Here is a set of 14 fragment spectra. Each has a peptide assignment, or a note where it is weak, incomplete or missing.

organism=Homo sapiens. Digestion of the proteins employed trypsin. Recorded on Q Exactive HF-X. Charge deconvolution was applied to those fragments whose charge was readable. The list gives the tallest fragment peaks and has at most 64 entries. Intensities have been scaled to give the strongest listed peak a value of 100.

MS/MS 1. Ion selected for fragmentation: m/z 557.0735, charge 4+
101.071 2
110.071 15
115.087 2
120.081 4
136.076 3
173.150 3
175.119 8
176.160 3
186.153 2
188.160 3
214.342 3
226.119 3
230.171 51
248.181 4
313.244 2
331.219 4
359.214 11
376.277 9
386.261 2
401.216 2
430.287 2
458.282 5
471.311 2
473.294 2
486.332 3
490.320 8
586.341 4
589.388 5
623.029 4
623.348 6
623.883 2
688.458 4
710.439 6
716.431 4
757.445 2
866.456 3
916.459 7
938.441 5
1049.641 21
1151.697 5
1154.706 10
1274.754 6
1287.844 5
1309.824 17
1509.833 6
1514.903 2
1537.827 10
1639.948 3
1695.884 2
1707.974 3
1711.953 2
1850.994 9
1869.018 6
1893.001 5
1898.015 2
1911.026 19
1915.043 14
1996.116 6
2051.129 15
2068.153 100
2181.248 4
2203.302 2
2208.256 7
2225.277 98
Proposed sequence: [TMT6plex]-EVQTNDLK[TMT6plex]EVVNK[TMT6plex] + a sodium ion in place of a proton (+21.982 Da) (site open)
Match confidence: 0.40
Lower-ranked matches: another sequence or form (0.60)
Assignments: 376.28 = y1 +K[TMT6plex]; 490.32 = y2 +N; 589.39 = y3 +V; 688.46 = y4 +V; 1287.84 = y7 +LK[TMT6plex]E; 1639.95 = y10 +TND[Cation:Na]; 623.03 = y12+++ +VQ; 359.21 = b1 +[TMT6plex]-E; 458.28 = b2 +V; 586.34 = b3 +Q; 938.44 = b6 +TND[Cation:Na]; 1537.83 = b9 +LK[TMT6plex]E; 473.29 = y2-NH3; 331.22 = a1; 430.29 = a2; 1509.83 = a9; 2225.28 = prec; 101.07 = Imm-Q; 230.17 = intact tag

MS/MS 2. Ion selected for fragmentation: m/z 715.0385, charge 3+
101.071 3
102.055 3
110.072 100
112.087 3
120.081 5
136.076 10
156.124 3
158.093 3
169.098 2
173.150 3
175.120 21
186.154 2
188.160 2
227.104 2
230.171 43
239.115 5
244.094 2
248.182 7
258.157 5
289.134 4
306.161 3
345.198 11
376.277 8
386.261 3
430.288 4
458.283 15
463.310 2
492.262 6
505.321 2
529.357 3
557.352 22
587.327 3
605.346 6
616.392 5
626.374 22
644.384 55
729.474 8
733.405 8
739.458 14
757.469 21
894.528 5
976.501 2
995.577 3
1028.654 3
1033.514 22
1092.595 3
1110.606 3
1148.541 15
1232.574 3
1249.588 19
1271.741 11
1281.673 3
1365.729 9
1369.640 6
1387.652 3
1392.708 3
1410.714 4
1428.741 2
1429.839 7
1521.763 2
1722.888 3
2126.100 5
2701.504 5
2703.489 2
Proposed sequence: [TMT6plex]-DLVSIHTDGNEQLSVMR
Match confidence: 0.98
Assignments: 175.12 = y1 +R; 306.16 = y2 +M; 492.26 = y4 +SV; 605.35 = y5 +L; 733.41 = y6 +Q; 976.50 = y8 +NE; 1033.51 = y9 +G; 1148.54 = y10 +D; 1249.59 = y11 +T; 345.20 = b1 +[TMT6plex]-D; 458.28 = b2 +L; 557.35 = b3 +V; 644.38 = b4 +S; 757.47 = b5 +I; 894.53 = b6 +H; 995.58 = b7 +T; 1110.61 = b8 +D; 1281.67 = b10 +GN; 1410.71 = b11 +E; 158.09 = y1-NH3; 289.13 = y2-NH3; 626.37 = b4-H2O; 739.46 = b5-H2O; 1092.60 = b8-H2O; 1392.71 = b11-H2O; 430.29 = a2; 529.36 = a3; 616.39 = a4; 729.47 = a5; 239.12 = internal-HT; 244.09 = internal-NE; 101.07 = Imm-Q; 102.06 = Imm-E; 110.07 = Imm-H; 112.09 = Imm-R-NH3; 230.17 = intact tag

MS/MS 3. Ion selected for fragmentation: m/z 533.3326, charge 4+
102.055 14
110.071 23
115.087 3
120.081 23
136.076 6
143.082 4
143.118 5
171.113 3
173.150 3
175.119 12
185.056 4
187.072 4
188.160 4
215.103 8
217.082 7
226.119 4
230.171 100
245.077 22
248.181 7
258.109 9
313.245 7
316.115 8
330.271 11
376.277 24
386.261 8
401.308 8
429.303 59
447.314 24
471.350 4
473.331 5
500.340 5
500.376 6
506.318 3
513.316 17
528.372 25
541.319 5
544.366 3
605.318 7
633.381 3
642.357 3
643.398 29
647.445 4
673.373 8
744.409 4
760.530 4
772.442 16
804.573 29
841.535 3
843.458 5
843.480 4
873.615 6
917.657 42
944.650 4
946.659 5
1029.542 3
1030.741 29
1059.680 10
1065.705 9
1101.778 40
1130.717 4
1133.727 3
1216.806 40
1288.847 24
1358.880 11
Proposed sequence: K[TMT6plex]AVDEAADALLK[TMT6plex]AK[TMT6plex]
Match confidence: 0.90
Lower-ranked matches: [TMT6plex]-KAVDEAADALLK[TMT6plex]AK[TMT6plex] (0.10)
Positional isomers that this scan does not fully resolve.
Assignments (top candidate): 376.28 = y1 +K[TMT6plex]; 447.31 = y2 +A; 804.57 = y3 +K[TMT6plex]; 917.66 = y4 +L; 1030.74 = y5 +L; 1101.78 = y6 +A; 1216.81 = y7 +D; 1358.88 = y9 +AA; 429.30 = b2 +K[TMT6plex]A; 528.37 = b3 +V; 643.40 = b4 +D; 772.44 = b5 +E; 843.48 = b6 +A; 1029.54 = b8 +AD; 330.27 = a1; 401.31 = a2; 500.38 = a3; 115.09 = internal-AA-CO; 143.08 = internal-AA; 143.12 = internal-AV-CO; 171.11 = internal-AV; 187.07 = internal-AD; 215.10 = internal-VD; 217.08 = internal-DE-CO; 245.08 = internal-DE; 258.11 = internal-AAD; 316.12 = internal-DEA; 471.35 = internal-LK[TMT6plex]; 102.06 = Imm-E; 230.17 = intact tag

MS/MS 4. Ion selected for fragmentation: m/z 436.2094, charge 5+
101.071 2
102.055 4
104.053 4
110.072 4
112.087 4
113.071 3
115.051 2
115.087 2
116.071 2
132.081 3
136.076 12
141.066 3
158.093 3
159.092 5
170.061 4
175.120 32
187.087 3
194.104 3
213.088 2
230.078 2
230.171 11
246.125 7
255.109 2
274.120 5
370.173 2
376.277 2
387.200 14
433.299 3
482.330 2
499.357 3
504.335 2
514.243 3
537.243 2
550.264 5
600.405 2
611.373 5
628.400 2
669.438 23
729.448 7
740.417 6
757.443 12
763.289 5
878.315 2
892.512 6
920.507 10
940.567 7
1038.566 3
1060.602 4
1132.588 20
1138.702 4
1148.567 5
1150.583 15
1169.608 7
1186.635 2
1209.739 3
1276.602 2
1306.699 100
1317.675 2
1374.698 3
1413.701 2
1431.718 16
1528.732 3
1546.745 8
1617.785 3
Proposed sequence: SWQGTADGGMMDRDHK[TMT6plex]R
Match confidence: 0.99
Assignments: 175.12 = y1 +R; 669.44 = y3 +HK[TMT6plex]; 940.57 = y5 +RD; 1186.64 = y7 +MD; 1317.68 = y8 +M; 1374.70 = y9 +G; 1431.72 = y10 +G; 1546.75 = y11 +D; 1617.79 = y12 +A; 274.12 = b2 +SW; 158.09 = y1-NH3; 1038.57 = y6-NH3; 1169.61 = y7-NH3; 1413.70 = y10-H2O; 1528.73 = y11-H2O; 246.13 = a2; 230.08 = internal-DGG; 101.07 = Imm-Q; 104.05 = Imm-M; 110.07 = Imm-H; 112.09 = Imm-R-NH3; 159.09 = Imm-W; 230.17 = intact tag

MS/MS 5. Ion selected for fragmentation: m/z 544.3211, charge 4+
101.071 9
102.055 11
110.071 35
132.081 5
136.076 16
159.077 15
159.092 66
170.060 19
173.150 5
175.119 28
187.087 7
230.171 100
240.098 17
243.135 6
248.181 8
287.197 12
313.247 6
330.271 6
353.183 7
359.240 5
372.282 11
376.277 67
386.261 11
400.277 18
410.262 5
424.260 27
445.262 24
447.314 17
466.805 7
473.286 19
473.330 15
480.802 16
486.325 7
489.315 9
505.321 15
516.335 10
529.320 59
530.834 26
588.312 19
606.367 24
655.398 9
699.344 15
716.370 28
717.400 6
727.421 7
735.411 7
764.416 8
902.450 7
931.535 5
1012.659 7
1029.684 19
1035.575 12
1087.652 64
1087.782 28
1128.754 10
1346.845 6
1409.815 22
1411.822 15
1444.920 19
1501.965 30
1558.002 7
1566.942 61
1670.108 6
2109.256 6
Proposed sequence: [TMT6plex]-GIEPTGNM[Oxidation]VK[TMT6plex]QPAK[TMT6plex] as its M+1 isotope
Match confidence: 0.98
Assignments: 376.28 = y1 +K[TMT6plex]; 447.31 = y2 +A; 1029.68 = y5 +K[TMT6plex]QP; 1128.75 = y6 +V; 400.28 = b2 +[TMT6plex]-GI; 529.32 = b3 +E; 727.42 = b5 +PT; 655.40 = y4-NH3; 1012.66 = y5-NH3; 372.28 = a2; 101.07 = Imm-Q; 102.06 = Imm-E; 230.17 = intact tag

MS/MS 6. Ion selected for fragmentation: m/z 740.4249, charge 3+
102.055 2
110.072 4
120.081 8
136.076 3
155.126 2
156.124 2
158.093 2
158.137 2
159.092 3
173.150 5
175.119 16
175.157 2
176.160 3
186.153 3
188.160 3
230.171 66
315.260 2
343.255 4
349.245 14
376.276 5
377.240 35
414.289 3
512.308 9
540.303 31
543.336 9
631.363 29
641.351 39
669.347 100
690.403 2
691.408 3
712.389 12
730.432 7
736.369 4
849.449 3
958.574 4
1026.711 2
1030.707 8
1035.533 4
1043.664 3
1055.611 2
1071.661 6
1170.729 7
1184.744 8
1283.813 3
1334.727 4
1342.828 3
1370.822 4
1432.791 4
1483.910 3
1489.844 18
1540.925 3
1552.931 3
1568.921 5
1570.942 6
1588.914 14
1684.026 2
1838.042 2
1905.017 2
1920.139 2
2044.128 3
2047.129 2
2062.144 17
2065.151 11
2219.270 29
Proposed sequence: [TMT6plex]-KGTDVPK[TMT6plex]WISIMTER
Match confidence: 0.80
Lower-ranked matches: K[TMT6plex]GTDVPK[TMT6plex]WISIMTER (0.15)
Positional isomers that this scan does not fully resolve.
Assignments (top candidate): 175.12 = y1 +R; 736.37 = y6; 849.45 = y7 +I; 1035.53 = y8 +W; 1489.84 = y10 +PK[TMT6plex]; 1588.91 = y11 +V; 631.36 = b4; 730.43 = b5 +V; 1184.74 = b7 +PK[TMT6plex]; 1370.82 = b8 +W; 1483.91 = b9 +I; 1570.94 = b10 +S; 1684.03 = b11 +I; 158.09 = y1-NH3; 1552.93 = b10-H2O; 1342.83 = a8; 2219.27 = prec; 102.06 = Imm-E; 159.09 = Imm-W; 230.17 = intact tag

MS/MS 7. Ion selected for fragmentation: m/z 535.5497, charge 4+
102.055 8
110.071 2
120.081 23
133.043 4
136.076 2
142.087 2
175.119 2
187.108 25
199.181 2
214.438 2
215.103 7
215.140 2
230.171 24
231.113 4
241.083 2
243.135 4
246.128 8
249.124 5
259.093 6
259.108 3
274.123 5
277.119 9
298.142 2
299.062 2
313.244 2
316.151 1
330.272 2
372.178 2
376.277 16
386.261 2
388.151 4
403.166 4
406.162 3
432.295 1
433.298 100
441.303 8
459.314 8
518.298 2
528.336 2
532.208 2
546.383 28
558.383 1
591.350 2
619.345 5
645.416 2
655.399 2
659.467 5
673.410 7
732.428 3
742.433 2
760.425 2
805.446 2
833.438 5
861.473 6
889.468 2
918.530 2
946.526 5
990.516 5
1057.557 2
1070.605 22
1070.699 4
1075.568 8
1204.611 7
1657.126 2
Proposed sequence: DVTK[TMT6plex]C[Carbamidomethyl]LEEFELLGK[TMT6plex]
Match confidence: 0.99
Assignments: 376.28 = y1 +K[TMT6plex]; 433.30 = y2 +G; 546.38 = y3 +L; 659.47 = y4 +L; 215.10 = b2 +DV; 316.15 = b3 +T; 673.41 = b4 +K[TMT6plex]; 833.44 = b5 +C[Carbamidomethyl]; 946.53 = b6 +L; 1075.57 = b7 +E; 1204.61 = b8 +E; 298.14 = b3-H2O; 655.40 = b4-H2O; 1057.56 = b7-H2O; 187.11 = a2; 645.42 = a4; 805.45 = a5; 918.53 = a6; 215.14 = internal-LE-CO; 241.08 = internal-EE-H2O; 243.14 = internal-LE; 246.13 = internal-C[Carbamidomethyl]L-CO; 249.12 = internal-EF-CO; 259.09 = internal-EE; 259.11 = internal-EF-H2O; 274.12 = internal-C[Carbamidomethyl]L; 277.12 = internal-EF; 372.18 = internal-LEE; 388.15 = internal-EEF-H2O; 403.17 = internal-C[Carbamidomethyl]LE; 406.16 = internal-EEF; 441.30 = internal-TK[TMT6plex]-H2O; 459.31 = internal-TK[TMT6plex]; 518.30 = internal-K[TMT6plex]C[Carbamidomethyl]; 532.21 = internal-C[Carbamidomethyl]LEE; 558.38 = internal-VTK[TMT6plex]; 619.35 = internal-TK[TMT6plex]C[Carbamidomethyl]; 732.43 = internal-TK[TMT6plex]C[Carbamidomethyl]L; 760.43 = internal-K[TMT6plex]C[Carbamidomethyl]LE; 102.06 = Imm-E; 120.08 = Imm-F; 133.04 = Imm-C(cam); 230.17 = intact tag

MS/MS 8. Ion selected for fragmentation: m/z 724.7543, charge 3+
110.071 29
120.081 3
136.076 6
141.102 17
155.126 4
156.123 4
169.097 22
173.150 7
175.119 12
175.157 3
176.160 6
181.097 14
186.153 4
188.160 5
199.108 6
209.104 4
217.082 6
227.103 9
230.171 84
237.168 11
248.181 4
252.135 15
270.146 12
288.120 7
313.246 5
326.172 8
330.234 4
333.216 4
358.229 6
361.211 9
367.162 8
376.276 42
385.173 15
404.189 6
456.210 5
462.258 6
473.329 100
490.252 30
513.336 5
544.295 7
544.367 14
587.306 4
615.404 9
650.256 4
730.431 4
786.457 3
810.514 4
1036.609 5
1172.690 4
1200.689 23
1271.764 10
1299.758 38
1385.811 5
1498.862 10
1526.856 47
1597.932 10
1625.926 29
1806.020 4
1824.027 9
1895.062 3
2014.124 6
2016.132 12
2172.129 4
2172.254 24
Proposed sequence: [TMT6plex]-QADEIEK[TMT6plex]ILC[Carbamidomethyl]HK[TMT6plex] as its M+1 isotope
Match confidence: 0.75
Lower-ranked matches: another sequence or form (0.25)
Assignments: 376.28 = y1 +K[TMT6plex]; 513.34 = y2 +H; 786.46 = y4 +LC[Carbamidomethyl]; 358.23 = b1 +[TMT6plex]-Q; 544.30 = b3 +AD; 1385.81 = b8; 330.23 = a1; 110.07 = Imm-H; 230.17 = intact tag

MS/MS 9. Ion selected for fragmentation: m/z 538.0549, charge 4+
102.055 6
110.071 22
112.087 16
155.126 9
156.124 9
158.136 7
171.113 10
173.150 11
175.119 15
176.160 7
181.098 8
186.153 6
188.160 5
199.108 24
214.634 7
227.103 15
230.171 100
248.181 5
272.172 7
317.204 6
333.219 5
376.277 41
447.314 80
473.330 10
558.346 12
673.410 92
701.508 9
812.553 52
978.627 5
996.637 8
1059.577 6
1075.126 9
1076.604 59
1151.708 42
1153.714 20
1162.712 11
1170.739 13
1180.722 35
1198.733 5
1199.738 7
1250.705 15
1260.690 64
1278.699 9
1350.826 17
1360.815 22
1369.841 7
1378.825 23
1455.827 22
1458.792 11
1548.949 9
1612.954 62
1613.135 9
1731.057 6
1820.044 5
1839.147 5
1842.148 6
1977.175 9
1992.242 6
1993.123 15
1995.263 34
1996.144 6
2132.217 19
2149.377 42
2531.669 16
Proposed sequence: [TMT6plex]-K[TMT6plex]RS[Phospho]PSPSPTPEAK[TMT6plex]
Match confidence: 0.60
Lower-ranked matches: [TMT6plex]-K[TMT6plex]RSPS[Phospho]PSPTPEAK[TMT6plex] (0.15); another sequence or form (0.25)
Positional isomers that this scan does not fully resolve.
Assignments (top candidate): 376.28 = y1 +K[TMT6plex]; 447.31 = y2 +A; 673.41 = y4 +PE; 1278.70 = b7; 558.35 = y3-H2O; 812.55 = b3-H3PO4; 996.64 = b5-H3PO4; 1076.60 = b5-H2O; 1180.72 = b7-H3PO4; 1260.69 = b7-H2O; 1378.83 = b9-H3PO4; 1458.79 = b9-H2O; 1250.71 = a7; 102.06 = Imm-E; 112.09 = Imm-R-NH3; 230.17 = intact tag

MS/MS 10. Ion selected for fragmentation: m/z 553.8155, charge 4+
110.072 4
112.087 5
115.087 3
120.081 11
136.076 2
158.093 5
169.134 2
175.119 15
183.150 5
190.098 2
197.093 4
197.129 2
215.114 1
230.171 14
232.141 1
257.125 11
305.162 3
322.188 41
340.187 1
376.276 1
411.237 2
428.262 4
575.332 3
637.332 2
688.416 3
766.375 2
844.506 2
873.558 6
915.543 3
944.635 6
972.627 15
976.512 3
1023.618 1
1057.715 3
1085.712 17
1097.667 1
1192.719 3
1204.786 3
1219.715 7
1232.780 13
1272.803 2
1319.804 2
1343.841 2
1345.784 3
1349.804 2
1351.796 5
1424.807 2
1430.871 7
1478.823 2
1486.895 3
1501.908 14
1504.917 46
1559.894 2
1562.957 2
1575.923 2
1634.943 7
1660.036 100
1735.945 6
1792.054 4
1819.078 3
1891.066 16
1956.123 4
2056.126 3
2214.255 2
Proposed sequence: [TMT6plex]-RPIK[Succinyl]GAAGRPLELSDFR
Match confidence: 0.40
Lower-ranked matches: another sequence or form (0.60)
Assignments: 175.12 = y1 +R; 322.19 = y2 +F; 637.33 = y5 +LSD; 766.38 = y6 +E; 976.51 = y8 +PL; 1023.62 = b7; 1575.92 = b12; 1891.07 = b15 +LSD; 158.09 = y1-NH3; 305.16 = y2-NH3; 1219.72 = b9-NH3; 257.13 = internal-GAAG; 340.19 = internal-PLE; 112.09 = Imm-R-NH3; 120.08 = Imm-F; 230.17 = intact tag

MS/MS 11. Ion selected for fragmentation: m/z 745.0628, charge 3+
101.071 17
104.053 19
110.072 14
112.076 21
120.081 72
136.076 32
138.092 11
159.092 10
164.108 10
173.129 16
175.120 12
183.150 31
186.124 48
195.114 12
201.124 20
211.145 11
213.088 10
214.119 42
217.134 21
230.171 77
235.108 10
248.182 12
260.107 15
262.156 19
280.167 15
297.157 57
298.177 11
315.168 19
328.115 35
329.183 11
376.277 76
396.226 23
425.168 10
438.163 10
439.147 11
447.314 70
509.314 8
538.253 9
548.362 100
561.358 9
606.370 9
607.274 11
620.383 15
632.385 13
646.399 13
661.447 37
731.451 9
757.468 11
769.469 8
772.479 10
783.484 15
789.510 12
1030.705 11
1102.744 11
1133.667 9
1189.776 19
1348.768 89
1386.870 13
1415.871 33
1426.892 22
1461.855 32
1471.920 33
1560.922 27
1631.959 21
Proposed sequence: NVTVQPDDPISFMQLTAK[TMT6plex]
Match confidence: 0.90
Assignments: 376.28 = y1 +K[TMT6plex]; 447.31 = y2 +A; 548.36 = y3 +T; 661.45 = y4 +L; 789.51 = y5 +Q; 214.12 = b2 +NV; 315.17 = b3 +T; 772.48 = y5-NH3; 297.16 = b3-H2O; 396.23 = b4-H2O; 186.12 = a2; 280.17 = internal-PIS-H2O; 298.18 = internal-PIS; 328.12 = internal-PDD; 329.18 = internal-TVQ; 425.17 = internal-PDDP; 538.25 = internal-PDDPI; 101.07 = Imm-Q; 104.05 = Imm-M; 120.08 = Imm-F; 230.17 = intact tag

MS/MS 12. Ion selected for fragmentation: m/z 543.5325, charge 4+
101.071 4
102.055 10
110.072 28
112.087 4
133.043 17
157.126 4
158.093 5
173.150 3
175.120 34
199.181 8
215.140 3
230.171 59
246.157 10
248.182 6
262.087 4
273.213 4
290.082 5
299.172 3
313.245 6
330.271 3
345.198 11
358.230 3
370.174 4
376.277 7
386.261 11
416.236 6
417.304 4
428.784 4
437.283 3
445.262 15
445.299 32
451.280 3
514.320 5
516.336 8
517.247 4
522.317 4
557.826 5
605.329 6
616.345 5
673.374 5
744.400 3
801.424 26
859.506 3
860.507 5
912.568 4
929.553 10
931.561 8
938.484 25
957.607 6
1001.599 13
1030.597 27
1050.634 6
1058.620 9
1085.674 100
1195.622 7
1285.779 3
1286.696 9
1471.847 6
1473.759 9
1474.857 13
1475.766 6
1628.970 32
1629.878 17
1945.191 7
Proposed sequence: SK[TMT6plex]C[Carbamidomethyl]EELSGLHGQLQEAR
Match confidence: 0.99
Assignments: 175.12 = y1 +R; 246.16 = y2 +A; 616.35 = y5 +LQE; 744.40 = y6 +Q; 801.42 = y7 +G; 938.48 = y8 +H; 1195.62 = y11 +SGL; 445.30 = b2 +SK[TMT6plex]; 605.33 = b3 +C[Carbamidomethyl]; 158.09 = y1-NH3; 417.30 = a2; 299.17 = internal-GQL; 101.07 = Imm-Q; 102.06 = Imm-E; 110.07 = Imm-H; 112.09 = Imm-R-NH3; 133.04 = Imm-C(cam); 230.17 = intact tag

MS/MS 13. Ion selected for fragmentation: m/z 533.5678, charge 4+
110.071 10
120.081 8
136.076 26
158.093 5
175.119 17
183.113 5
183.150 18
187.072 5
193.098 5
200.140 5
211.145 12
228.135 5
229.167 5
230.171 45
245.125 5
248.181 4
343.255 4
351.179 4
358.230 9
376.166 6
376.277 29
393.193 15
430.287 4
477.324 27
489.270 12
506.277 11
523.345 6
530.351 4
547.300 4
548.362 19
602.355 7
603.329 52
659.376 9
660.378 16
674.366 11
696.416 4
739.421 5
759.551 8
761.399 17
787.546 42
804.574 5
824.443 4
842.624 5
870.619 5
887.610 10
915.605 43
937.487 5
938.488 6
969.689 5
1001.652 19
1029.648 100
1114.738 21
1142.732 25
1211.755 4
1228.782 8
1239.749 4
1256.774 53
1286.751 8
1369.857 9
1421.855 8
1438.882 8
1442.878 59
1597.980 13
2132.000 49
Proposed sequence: [TMT6plex]-SLK[TMT6plex]QNINLSAPIMSR as its M+1 isotope
Match confidence: 0.99
Assignments: 175.12 = y1 +R; 393.19 = y3 +MS; 506.28 = y4 +I; 603.33 = y5 +P; 674.37 = y6 +A; 761.40 = y7 +S; 430.29 = b2 +[TMT6plex]-SL; 787.55 = b3 +K[TMT6plex]; 915.61 = b4 +Q; 1029.65 = b5 +N; 1142.73 = b6 +I; 1256.77 = b7 +N; 1369.86 = b8 +L; 158.09 = y1-NH3; 245.13 = y2-NH3; 376.17 = y3-NH3; 1239.75 = b7-NH3; 1438.88 = b9-H2O; 759.55 = a3; 887.61 = a4; 1001.65 = a5; 1114.74 = a6; 1228.78 = a7; 183.15 = internal-PI-CO; 200.14 = internal-NI-CO; 211.15 = internal-PI; 228.14 = internal-NI; 230.17 = intact tag

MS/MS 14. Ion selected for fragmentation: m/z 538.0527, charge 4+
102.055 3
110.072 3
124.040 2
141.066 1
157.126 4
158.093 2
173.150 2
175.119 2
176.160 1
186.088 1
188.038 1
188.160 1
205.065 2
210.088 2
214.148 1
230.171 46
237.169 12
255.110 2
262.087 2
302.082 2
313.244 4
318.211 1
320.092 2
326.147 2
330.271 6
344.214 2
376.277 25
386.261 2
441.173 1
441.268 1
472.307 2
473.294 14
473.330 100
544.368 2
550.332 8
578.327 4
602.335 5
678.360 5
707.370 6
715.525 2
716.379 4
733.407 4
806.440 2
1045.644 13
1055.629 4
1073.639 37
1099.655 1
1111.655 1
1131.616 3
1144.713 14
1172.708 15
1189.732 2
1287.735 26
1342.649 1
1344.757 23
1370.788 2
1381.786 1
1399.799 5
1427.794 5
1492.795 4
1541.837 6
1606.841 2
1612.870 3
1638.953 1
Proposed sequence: K[TMT6plex]DENK[TMT6plex]VDGM[Oxidation]NAPK[TMT6plex]
Match confidence: 0.98
Assignments: 376.28 = y1 +K[TMT6plex]; 473.33 = y2 +P; 237.17 = y2++; 544.37 = y3 +A; 473.29 = b2 +K[TMT6plex]D; 602.34 = b3 +E; 716.38 = b4 +N; 1073.64 = b5 +K[TMT6plex]; 1172.71 = b6 +V; 1287.74 = b7 +D; 1344.76 = b8 +G; 1055.63 = b5-H2O; 1427.79 = b9-CH4SO; 1541.84 = b10-CH4SO; 1612.87 = b11-CH4SO; 330.27 = a1; 1045.64 = a5; 1144.71 = a6; 158.09 = internal-NA-CO; 186.09 = internal-NA; 205.07 = internal-GM[Oxidation]; 262.09 = internal-M[Oxidation]N; 320.09 = internal-DGM[Oxidation]; 472.31 = internal-NK[TMT6plex]; 102.06 = Imm-E; 230.17 = intact tag